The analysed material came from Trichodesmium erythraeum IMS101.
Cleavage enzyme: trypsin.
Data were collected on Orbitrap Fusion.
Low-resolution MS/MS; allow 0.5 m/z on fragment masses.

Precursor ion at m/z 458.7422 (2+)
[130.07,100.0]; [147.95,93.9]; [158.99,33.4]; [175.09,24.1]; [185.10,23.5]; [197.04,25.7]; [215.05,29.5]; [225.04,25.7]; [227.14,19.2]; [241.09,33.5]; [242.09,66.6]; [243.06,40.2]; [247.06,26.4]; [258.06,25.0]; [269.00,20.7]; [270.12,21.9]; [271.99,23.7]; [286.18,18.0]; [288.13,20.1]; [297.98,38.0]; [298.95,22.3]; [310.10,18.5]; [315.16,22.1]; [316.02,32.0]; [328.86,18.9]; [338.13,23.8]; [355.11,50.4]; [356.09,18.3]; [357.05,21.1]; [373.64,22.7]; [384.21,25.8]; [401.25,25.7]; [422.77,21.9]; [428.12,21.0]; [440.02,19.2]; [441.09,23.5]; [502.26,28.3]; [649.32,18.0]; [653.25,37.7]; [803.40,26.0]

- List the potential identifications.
  ELIQWVE [0.85]

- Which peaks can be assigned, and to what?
  147.95 = y1, 247.06 = y2, 225.04 = b2-H2O, 338.13 = b3-H2O, 653.25 = b5-NH3, 215.05 = a2, 158.99 = immonium W

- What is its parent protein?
  Uncharacterized protein (Tery_3159, Q10ZN7), residues 185 to 191.

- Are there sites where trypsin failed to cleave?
  Missed cleavages: none.

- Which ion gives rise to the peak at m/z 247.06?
  For m/z 247.06, the assignment is y2: the last 2 residues (VE), charge 1+.